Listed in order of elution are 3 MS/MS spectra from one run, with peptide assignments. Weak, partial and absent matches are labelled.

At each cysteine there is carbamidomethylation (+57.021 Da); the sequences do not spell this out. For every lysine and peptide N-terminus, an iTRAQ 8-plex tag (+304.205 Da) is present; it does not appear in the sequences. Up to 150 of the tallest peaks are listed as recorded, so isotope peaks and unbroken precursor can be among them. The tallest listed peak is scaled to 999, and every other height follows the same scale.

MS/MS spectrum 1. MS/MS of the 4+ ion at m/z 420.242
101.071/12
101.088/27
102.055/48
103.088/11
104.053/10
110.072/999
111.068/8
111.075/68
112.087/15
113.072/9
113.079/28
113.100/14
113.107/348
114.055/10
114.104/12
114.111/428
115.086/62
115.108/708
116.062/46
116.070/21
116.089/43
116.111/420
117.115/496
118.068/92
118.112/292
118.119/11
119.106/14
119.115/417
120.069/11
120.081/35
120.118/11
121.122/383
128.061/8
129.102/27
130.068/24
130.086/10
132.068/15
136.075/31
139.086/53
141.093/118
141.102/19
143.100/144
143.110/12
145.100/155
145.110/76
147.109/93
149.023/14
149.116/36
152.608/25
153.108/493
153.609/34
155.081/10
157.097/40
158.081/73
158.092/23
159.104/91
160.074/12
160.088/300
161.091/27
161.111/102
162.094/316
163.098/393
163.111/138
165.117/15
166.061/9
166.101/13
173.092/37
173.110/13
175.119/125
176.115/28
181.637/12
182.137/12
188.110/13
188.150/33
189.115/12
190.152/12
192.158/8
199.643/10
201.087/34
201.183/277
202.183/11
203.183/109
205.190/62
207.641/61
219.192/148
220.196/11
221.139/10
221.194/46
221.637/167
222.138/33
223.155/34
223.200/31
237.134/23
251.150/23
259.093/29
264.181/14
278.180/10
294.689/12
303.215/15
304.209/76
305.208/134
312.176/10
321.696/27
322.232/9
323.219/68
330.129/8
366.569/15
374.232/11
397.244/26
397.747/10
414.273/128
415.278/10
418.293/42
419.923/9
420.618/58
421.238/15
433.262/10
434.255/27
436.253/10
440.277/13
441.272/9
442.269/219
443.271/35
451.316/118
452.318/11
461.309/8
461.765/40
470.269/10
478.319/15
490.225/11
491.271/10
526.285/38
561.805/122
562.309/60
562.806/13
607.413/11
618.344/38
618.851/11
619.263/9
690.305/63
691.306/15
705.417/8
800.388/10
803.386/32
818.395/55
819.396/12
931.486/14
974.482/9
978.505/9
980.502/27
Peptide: HIAEEADRK as its M+1 isotope
Probability: 99%
Could also be: none found
Backbone bonds with an ion: 7 of 8
Ions assigned: 110.07 [immonium H], 115.11 [reporter], 117.12 [reporter], 114.11 [reporter], 116.11 [reporter], 119.12 [reporter], 121.12 [reporter], 113.11 [reporter], 118.11 [reporter], 442.27 [b1], 221.64 [b1^2+], 305.21 [tag ion], 414.27 [a1], 561.81 [y7^2+], 451.32 [y1], 304.21 [y2^2+], 111.08 [immonium H isotope], 562.31 [y7^2+ isotope], 102.06 [immonium E], 461.77 [y5^2+], 526.29 [y6^2+], 618.34 [y8^2+], 443.27 [b1 isotope], 222.14 [b1^2+ isotope], 397.24 [y4^2+], 112.09 [immonium R-NH3], 119.11 [reporter], 562.81 [y7^2+ 2nd isotope], 114.10 [reporter], 118.12 [reporter], 120.12 [reporter], 452.32 [y1 isotope], 607.41 [y2], 618.85 [y8^2+ isotope], 415.28 [a1 isotope], 397.75 [y4^2+ isotope], 278.18 [b2^2+], 705.42 [y3-NH3], 330.13 [int. AEE]

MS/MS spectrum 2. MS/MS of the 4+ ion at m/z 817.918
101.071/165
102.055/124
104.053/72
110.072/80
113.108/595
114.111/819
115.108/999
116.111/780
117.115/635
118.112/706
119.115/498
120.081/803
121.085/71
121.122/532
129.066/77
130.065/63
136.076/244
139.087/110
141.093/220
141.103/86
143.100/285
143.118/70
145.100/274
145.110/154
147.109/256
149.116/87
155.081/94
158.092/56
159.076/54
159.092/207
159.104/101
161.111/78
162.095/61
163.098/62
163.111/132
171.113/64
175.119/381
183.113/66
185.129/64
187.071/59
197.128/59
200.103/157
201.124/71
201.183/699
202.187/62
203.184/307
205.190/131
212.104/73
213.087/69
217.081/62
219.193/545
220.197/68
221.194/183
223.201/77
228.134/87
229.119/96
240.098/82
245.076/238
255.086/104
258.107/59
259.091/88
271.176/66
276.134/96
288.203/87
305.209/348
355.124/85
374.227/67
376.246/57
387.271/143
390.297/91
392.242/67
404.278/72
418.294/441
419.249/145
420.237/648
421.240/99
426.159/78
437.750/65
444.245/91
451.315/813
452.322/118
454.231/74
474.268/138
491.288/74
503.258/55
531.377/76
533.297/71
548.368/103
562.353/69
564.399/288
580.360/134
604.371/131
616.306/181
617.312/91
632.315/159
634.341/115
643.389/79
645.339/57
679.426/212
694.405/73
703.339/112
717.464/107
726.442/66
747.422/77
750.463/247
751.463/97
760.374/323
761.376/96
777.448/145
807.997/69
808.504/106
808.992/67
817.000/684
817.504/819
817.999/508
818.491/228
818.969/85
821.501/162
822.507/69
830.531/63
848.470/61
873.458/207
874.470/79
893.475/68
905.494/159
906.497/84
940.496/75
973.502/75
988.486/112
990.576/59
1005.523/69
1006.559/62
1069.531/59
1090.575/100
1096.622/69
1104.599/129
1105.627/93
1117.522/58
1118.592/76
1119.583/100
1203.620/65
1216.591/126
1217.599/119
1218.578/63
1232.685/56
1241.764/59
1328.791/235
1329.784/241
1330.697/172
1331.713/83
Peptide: DPDAGIDEAQVEQDAQALFQAGELK as its M+2 isotope
Probability: 55%
Could also be: DPDAGIDEAQ[Deamidated]VEQDAQALFQAGELK as its M+1 isotope (confidence 10%); DPDAGIDEAQVEQ[Deamidated]DAQALFQAGELK as its M+1 isotope (confidence 10%); DPDAGIDEAQVEQDAQ[Deamidated]ALFQAGELK as its M+1 isotope (confidence 10%)
Ions assigned for the first candidate: 115.11 [reporter], 114.11 [reporter], 451.32 [y1], 116.11 [reporter], 118.11 [reporter], 420.24 [b1], 117.12 [reporter], 113.11 [reporter], 121.12 [reporter], 119.12 [reporter], 305.21 [tag ion], 760.37 [b5], 564.40 [y2], 750.46 [y4], 873.46 [b6], 101.07 [immonium Q], 821.50 [y5], 632.32 [b3], 102.06 [immonium E], 452.32 [y1 isotope], 988.49 [b7], 421.24 [b1 isotope], 751.46 [y4 isotope], 761.38 [b5 isotope], 240.10 [int. AGE-H2O], 454.23 [int. PDAGI], 1096.62 [y7], 822.51 [y5 isotope], 392.24 [a1], 258.11 [int. AGE], 1117.52 [b8]

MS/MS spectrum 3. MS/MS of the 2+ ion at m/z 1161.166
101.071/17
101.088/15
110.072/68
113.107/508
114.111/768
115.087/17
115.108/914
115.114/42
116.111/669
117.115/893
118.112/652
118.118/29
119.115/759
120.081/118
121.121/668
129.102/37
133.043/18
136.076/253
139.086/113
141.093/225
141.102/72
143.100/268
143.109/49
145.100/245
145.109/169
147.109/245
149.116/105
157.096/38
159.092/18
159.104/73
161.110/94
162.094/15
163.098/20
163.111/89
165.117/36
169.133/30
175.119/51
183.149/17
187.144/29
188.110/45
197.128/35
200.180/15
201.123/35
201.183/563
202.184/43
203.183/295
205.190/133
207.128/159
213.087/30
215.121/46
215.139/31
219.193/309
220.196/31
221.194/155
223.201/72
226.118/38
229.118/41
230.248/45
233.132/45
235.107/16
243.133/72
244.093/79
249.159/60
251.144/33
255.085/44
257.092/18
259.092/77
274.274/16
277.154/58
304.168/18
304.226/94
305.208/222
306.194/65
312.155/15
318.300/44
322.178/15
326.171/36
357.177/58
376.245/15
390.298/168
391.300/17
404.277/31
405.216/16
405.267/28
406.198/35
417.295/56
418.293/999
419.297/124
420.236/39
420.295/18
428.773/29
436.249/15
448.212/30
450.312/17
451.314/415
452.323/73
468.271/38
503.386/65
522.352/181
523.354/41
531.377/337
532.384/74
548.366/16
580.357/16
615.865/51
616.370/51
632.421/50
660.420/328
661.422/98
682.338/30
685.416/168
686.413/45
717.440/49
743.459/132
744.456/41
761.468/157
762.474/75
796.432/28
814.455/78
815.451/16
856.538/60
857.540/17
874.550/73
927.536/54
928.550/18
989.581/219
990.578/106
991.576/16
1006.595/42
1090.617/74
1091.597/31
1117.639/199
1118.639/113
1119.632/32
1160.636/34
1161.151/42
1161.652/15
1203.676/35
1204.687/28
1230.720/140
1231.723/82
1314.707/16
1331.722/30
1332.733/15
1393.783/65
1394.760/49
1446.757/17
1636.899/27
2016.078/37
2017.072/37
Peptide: LLETIDQLYLEYAK as its M+1 isotope
Probability: 99%
Could also be: none found
Backbone bonds with an ion: 13 of 13
Ions assigned: 418.29 [b1], 115.11 [reporter], 117.12 [reporter], 114.11 [reporter], 119.12 [reporter], 116.11 [reporter], 121.12 [reporter], 118.11 [reporter], 113.11 [reporter], 451.31 [y1], 531.38 [b2], 660.42 [b3], 136.08 [immonium Y], 305.21 [tag ion], 989.58 [b6], 1117.64 [b7], 522.35 [y2], 390.30 [a1], 685.42 [y3], 761.47 [b4], 1230.72 [b8], 743.46 [b4-H2O], 419.30 [b1 isotope], 1118.64 [b7 isotope], 990.58 [b6 isotope], 661.42 [b3 isotope], 1231.72 [b8 isotope], 244.09 [int. DQ], 814.46 [y4], 762.47 [b4 isotope], 1090.62 [y6], 532.38 [b2 isotope], 874.55 [b5], 243.13 [int. LE], 503.39 [a2], 1393.78 [b9], 856.54 [b5-H2O], 249.16 [int. LY-CO], 277.15 [int. LY], 357.18 [int. IDQ], 927.54 [y5], 632.42 [a3], 115.11 [reporter], 229.12 [int. ID], 744.46 [b4-H2O isotope], 523.35 [y2 isotope], 406.20 [int. YLE], 197.13 [int. TI-H2O], 201.12 [int. ID-CO], 1203.68 [y7], 215.14 [int. TI], 187.14 [int. TI-CO], 118.12 [reporter], 1204.69 [y7 isotope], 101.07 [immonium Q], 857.54 [b5-H2O isotope], 391.30 [a1 isotope], 1446.76 [y9], 235.11 [int. YA], 1314.71 [y8-NH3], 991.58 [b6 2nd isotope], 815.45 [y4 isotope]

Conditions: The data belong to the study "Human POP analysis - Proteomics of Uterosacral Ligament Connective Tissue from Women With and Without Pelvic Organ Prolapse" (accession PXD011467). The biological material was derived from Homo sapiens. Experimental condition: material: uterosacral ligament connective tissue. Protease for the digest: trypsin. Mass spectrometer: Q Exactive.